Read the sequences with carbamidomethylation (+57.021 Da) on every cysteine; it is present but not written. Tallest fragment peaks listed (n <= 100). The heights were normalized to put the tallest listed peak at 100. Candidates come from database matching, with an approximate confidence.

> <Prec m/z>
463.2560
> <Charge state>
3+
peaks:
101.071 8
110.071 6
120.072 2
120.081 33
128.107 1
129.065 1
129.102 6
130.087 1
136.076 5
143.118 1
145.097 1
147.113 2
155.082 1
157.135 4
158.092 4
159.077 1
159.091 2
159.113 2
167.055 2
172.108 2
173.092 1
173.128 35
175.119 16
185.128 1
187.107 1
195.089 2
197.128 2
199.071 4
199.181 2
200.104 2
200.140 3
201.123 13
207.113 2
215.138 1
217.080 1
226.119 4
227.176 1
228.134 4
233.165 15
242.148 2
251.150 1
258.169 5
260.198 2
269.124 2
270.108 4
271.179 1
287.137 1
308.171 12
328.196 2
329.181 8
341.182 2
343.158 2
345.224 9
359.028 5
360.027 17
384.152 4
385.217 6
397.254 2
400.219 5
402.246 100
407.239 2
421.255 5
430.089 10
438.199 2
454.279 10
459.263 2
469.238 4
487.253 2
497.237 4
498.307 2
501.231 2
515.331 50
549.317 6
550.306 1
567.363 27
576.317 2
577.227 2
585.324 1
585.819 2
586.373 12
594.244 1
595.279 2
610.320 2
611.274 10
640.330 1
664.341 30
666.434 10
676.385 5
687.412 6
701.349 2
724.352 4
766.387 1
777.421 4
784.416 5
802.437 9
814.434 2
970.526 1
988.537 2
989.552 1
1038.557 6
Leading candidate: SLQASVDTAIGGLR (secure)
Molecular formula: C58H102N18O21; Theoretical neutral mass: 1386.7467 Da; Precursor error: -0.4 ppm; Matched intensity: 52%; Bond coverage: 11 of 13; Protein: Transport protein USO1 (SMACR_09359, A0A8S8ZFR5); Measured neutral mass: 1386.746 Da
Annotated peaks:
ion	m/z
y1	175.119
y3	345.224
y4	402.246
y5	515.331
y5²⁺	258.169
y6	586.373
y7	687.412
y8	802.437
y10	988.537
b2	201.123
b3	329.181
b4	400.219
b5	487.253
b7	701.349
y1-NH3	158.092
y2-NH3	271.179
y3-NH3	328.196
y4-NH3	385.217
y5-NH3	498.307
y10-H2O	970.526
y12-H2O²⁺	585.324
b5-H2O	469.238
a2	173.128
int TA-CO	145.097
int TA-H2O	155.082
int AI-CO	157.135
int AS	159.077
int SV-CO	159.113
int QA-CO	172.108
int TA	173.092
int AI	185.128
int SV	187.107
int DT-H2O	199.071
int QA	200.104
int DT	217.080
int IGG	228.134
int LQ	242.148
int QAS-H2O	269.124
int QAS	287.137
immonium Q	101.071

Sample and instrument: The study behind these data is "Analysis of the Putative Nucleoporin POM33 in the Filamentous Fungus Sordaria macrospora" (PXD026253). The sample is from Sordaria macrospora. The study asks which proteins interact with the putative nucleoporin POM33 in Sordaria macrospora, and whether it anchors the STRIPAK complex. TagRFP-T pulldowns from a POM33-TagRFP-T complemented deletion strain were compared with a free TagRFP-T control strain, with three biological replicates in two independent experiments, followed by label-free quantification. enzyme=trypsin. MS used: Q Exactive HF. Where isotope peaks gave a fragment's charge, it was converted to its singly charged m/z.